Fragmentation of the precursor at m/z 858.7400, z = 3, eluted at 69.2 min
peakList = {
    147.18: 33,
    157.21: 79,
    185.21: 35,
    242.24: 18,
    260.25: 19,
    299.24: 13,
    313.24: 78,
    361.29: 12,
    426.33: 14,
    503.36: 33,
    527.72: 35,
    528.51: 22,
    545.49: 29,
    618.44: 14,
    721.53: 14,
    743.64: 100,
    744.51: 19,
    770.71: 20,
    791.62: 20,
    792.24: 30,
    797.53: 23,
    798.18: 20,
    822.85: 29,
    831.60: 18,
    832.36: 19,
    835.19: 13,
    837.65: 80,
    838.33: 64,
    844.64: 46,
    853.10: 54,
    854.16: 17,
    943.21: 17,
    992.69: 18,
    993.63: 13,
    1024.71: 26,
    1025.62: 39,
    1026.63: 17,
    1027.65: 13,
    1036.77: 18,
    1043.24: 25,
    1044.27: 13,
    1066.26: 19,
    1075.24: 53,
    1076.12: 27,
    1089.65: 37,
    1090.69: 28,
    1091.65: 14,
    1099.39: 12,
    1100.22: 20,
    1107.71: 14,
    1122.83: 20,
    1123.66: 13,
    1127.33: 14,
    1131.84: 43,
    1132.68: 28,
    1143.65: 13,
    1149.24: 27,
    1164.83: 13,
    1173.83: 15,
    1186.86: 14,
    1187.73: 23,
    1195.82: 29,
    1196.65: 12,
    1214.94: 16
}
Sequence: AIQLTYNPDESSKPNM(ox)IDAATLK + a calcium ion in place of two protons (+37.947 Da) (site open) (confidence 90%)
Peak labels: 147.18 y1 | 157.21 a2 | 185.21 b2 | 242.24 y2-H2O | 260.25 y2 | 313.24 b3 | 361.29 y3 | 426.33 b4 | 503.36 y5 | 545.49 y10²⁺ | 618.44 y6 | 743.64 b13²⁺ | 792.24 b14²⁺ | 797.53 y21³⁺ | 837.65 y15²⁺ | 853.10 precursor-H2O³⁺ | 943.21 y17²⁺ | 992.69 y9 | 993.63 y9 13C | 1024.71 y18²⁺ | 1036.77 b18²⁺ | 1075.24 y19²⁺ | 1089.65 y10 | 1090.69 y10 13C | 1107.71 b20²⁺ | 1131.84 y20²⁺ | 1149.24 b21-H2O²⁺ | 1195.82 y21²⁺ | 1214.94 b22²⁺

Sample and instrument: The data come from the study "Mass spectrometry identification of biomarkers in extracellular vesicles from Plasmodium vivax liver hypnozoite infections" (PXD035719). Conditions of this sample: material: plasma extracellular vesicles. Protein cleavage by trypsin. Instrument: Orbitrap Fusion Lumos (fragmentation by HCD). The fragment scans are low resolution (about ±0.5 m/z).